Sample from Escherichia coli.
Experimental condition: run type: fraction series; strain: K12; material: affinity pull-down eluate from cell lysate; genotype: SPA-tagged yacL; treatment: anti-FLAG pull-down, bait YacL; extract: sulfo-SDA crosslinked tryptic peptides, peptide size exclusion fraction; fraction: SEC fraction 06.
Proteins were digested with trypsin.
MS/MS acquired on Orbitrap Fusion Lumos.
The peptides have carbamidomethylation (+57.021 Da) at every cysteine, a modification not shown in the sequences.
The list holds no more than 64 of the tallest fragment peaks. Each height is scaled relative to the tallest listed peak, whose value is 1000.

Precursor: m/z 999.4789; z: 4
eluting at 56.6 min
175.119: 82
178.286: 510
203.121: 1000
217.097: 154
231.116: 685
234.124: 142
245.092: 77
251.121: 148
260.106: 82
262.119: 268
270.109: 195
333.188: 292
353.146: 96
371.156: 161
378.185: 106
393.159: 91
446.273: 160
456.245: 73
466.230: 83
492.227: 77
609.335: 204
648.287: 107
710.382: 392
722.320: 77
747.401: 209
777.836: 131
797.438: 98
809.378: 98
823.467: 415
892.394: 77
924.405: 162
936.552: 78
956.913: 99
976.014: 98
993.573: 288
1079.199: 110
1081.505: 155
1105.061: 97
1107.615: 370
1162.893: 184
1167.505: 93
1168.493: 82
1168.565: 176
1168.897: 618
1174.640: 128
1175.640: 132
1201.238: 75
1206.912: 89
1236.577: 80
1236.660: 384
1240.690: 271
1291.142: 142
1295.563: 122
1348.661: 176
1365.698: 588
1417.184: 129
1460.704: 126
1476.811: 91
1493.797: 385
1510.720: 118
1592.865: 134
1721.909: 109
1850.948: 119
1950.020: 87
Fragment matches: [(175.119, "y1 +R"), (333.188, "y3 +GT"), (446.273, "y4 +I"), (609.335, "y5 +Y"), (710.382, "y6 +T"), (823.467, "y7 +L"), (936.552, "y8 +L"), (993.573, "y9 +G"), (1107.615, "y10 +N"), (1236.660, "y11 +E"), (1365.698, "y12 +E"), (1493.797, "y13 +K"), (747.401, "y13^2"), (1592.865, "y14 +V"), (1721.909, "y15 +E"), (1850.948, "y16 +E"), (1950.020, "y17 +V"), (1105.061, "y19^2 +MQ"), (1510.720, "y26^2"), (1168.565, "y31^3"), (231.116, "b2 +VM"), (378.185, "b3 +F"), (492.227, "b4 +N"), (203.121, "a2"), (234.124, "int(FN-CO)"), (260.106, "int(QM)"), (262.119, "int(FN)"), (270.109, "int(PGD)"), (371.156, "int(PGDT)"), (393.159, "int(MFN)"), (1168.897, "y31^3 iso1")]
Suggested sequence: VMFNPGDTITSHDGWQMQVEEVKEENGLLTYIGTR
Certainty: confident, 99%
PTMs: none | Molecular formula: C174H268N46O58S2 | Calculated monoisotopic mass: 3993.8877 Da | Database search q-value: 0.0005 | Residues whose order the peaks leave open: V1-M2, P5-I9, T10-Q16, M17-Q18, G33-T34